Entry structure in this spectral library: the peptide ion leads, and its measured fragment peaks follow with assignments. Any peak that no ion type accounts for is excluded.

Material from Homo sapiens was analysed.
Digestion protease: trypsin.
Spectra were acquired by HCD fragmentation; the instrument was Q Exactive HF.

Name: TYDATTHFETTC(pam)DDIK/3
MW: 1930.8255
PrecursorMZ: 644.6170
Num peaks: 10
136.075 322 immonium Y
147.113 250 y1
237.123 999 a2
260.196 188 y2
265.117 113 b2
640.282 41 y10^2+
866.393 98 y7
977.420 81 y8-H2O
995.429 131 y8
1142.498 247 y9
Probability: 99%

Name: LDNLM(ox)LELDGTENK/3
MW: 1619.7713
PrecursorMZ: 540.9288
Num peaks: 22
129.102 913 y1-H2O
130.086 348 y1-NH3
147.112 590 y1
201.123 377 a2
229.117 302 b2
244.129 201 y2-NH3
261.154 487 y2
343.159 634 b3
375.168 176 int. NLM(ox)
428.250 332 a4
456.245 426 b4
473.234 295 y4-H2O
490.194 313 int. DNLM(ox)
530.259 205 y5-H2O
539.283 221 b5-CH4SO
548.265 790 y5
585.273 259 b5-H2O
603.280 692 b5
646.271 249 y6-NH3
663.293 999 y6
716.365 311 b6
776.374 707 y7
Probability: 99%

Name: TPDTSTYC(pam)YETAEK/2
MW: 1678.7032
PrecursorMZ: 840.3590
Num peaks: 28
129.101 161 y1-H2O
130.086 104 y1-NH3
136.075 114 immonium Y
147.112 233 y1
171.112 552 a2
199.106 442 b2
201.085 88 int. AE
213.086 454 int. PD
217.082 93 int. DT
258.144 88 y2-H2O
276.153 170 y2
296.123 375 b3-H2O
314.134 999 b3
347.191 202 y3
397.173 142 b4-H2O
415.183 172 b4
448.238 742 y4
484.201 132 b5-H2O
577.280 496 y5
740.344 406 y6
789.836 193 y13^2+
831.844 133 p-NH3^2+
914.389 698 y7
1077.442 792 y8
1178.494 556 y9
1265.531 907 y10
1366.589 506 y11
1481.592 582 y12
Probability: 99%

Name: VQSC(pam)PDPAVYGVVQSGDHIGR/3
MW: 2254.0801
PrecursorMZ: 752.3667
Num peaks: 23
169.096 208 int. PA
171.112 139 int. AV
175.118 419 y1
185.091 142 int. PD-CO
211.107 203 b2-NH3
213.086 148 int. PD
228.133 782 b2
232.139 218 y2
234.090 171 int. SC(pam)-CO
262.085 202 int. SC(pam)
268.164 160 int. PAV
315.166 233 b3
381.175 173 int. PDPA
480.243 200 int. PDPAV
482.281 588 y4
777.901 690 y15^2+
869.411 551 y8
883.937 578 y17^2+
946.939 190 b18-H2O^2+
968.484 880 y9
1124.575 914 y11
1287.636 999 y12
1554.792 165 y15
Probability: 99%